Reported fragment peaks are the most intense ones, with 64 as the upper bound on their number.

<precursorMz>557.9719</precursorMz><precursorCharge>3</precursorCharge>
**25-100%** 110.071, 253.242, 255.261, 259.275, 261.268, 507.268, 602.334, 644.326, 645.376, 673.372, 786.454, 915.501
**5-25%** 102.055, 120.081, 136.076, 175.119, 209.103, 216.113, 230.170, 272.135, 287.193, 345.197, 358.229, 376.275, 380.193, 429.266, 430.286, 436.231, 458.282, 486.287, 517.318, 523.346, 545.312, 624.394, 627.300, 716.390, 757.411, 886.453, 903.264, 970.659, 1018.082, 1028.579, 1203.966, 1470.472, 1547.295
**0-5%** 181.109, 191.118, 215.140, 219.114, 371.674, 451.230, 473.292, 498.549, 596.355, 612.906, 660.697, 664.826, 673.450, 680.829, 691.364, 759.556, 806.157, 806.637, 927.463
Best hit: [TMT6plex]-DLSGALEIHAFNR
Certainty: very strong, 99%
Molecular formula: C71[13C]4H119N20[15N]O22 | Monoisotopic mass: 1670.8943 Da | Precursor mass error: -0.3 ppm | Intensity explained: 66% | Taxon: Mytilus galloprovincialis | Observed mass: 1670.894 Da
Annotation: 175.12 is y1, 436.23 is y3, 507.27 is y4, 644.33 is y5, 757.41 is y6, 886.45 is y7, 345.20 is b1, 458.28 is b2, 545.31 is b3, 602.33 is b4, 673.37 is b5, 786.45 is b6, 915.50 is b7, 1028.58 is b8, 272.14 is y2-NH3, 627.30 is y5-NH3, 430.29 is a2, 517.32 is a3, 645.38 is a5, 181.11 is internal-HA-CO, 191.12 is internal-AF-CO, 209.10 is internal-HA, 219.11 is internal-AF, 380.19 is internal-EIH, 451.23 is internal-EIHA, 102.06 is E immonium, 110.07 is H immonium, 120.08 is F immonium, 230.17 is tag ion

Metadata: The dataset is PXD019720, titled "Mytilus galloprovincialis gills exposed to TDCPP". Source organism: Mytilus galloprovincialis. Conditions of this sample: run type: fraction series; material: gills; mixed conditions: control, solvent control (acetone) and TDCPP 10 µg/L at 7 and 28 days; extract: high pH reversed-phase peptide fraction; fraction: fraction 7. Protease for the digest: trypsin. Data acquired on LTQ Orbitrap Elite.